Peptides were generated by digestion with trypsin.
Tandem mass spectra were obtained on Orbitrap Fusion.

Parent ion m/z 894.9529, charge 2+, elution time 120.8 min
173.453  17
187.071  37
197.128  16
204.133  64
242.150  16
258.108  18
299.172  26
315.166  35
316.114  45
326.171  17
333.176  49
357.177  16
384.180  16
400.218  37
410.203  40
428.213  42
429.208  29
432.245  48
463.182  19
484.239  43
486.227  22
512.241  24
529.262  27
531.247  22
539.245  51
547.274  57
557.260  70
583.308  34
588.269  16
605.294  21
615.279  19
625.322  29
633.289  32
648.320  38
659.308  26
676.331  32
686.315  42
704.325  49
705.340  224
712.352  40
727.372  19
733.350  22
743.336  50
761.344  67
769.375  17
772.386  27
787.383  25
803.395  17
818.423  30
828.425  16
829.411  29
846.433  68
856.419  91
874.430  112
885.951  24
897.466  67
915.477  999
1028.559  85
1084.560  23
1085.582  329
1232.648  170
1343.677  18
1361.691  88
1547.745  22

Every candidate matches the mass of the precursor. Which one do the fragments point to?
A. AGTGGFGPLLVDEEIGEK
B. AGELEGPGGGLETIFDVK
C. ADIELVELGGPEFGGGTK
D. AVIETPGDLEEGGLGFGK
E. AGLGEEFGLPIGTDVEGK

Which one? E, AGLGEEFGLPIGTDVEGK.

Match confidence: almost certain, 99%
Fragment matches: 187.071 GE internal; 204.133 y2; 242.150 b3; 299.172 b4; 315.166 y3-H2O; 316.114 GEE internal; 333.176 y3; 357.177 GLGE internal; 400.218 a5; 410.203 b5-H2O; 428.213 b5; 432.245 y4; 463.182 GEEF internal; 484.239 PIGTD internal; 529.262 y5-H2O; 539.245 b6-H2O; 547.274 y5; 557.260 b6; 583.308 PIGTDV internal; 648.320 y6; 676.331 a7; 686.315 b7-H2O; 704.325 b7; 705.340 y7; 733.350 a8; 743.336 b8-H2O; 761.344 b8; 818.423 y8; 846.433 a9; 856.419 b9-H2O; 874.430 b9; 885.951 precursor-H2O²⁺; 897.466 y9-H2O; 915.477 y9; 1028.559 y10; 1084.560 b11; 1085.582 y11; 1232.648 y12; 1343.677 y13-H2O; 1361.691 y13; 1547.745 y15